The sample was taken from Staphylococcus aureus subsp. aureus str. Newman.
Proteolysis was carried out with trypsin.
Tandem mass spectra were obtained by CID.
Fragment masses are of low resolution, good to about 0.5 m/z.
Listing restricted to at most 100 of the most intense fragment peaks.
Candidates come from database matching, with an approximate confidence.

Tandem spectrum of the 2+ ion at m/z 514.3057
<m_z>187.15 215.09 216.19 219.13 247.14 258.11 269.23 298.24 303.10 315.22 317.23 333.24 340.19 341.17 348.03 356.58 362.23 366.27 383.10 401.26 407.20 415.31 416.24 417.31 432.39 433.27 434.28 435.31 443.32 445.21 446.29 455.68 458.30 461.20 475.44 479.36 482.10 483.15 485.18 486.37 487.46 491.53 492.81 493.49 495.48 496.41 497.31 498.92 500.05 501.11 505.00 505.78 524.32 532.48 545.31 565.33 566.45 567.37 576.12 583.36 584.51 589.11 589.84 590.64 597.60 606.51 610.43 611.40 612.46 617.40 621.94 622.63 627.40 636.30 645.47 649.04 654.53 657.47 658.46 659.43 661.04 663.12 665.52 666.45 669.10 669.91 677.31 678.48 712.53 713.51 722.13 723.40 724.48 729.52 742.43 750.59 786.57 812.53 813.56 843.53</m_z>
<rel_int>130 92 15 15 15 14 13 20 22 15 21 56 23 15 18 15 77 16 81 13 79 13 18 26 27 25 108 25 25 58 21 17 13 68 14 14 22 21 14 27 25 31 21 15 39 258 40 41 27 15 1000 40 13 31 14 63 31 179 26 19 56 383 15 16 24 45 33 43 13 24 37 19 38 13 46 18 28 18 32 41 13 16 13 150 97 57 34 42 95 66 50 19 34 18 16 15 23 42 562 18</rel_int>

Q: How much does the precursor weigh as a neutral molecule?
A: That works out to 1026.597 Da: (m/z − 1.00728) × 2.

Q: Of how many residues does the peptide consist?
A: The peptide is 9 residues long.

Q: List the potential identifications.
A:
- TLFVALNNK[+8.0142] (prob. 99%)

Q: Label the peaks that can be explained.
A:
ion	m/z
precursor-H2O 2+	505.00
y7	813.56
y4	496.41
y5	567.37
y6	666.45
a2	187.15
b2	215.09
y3	383.10
b3	362.23
b4	461.20
b6	645.47
y4 13C	497.31
b6-H2O	627.40
b5	532.48
b4-H2O	443.32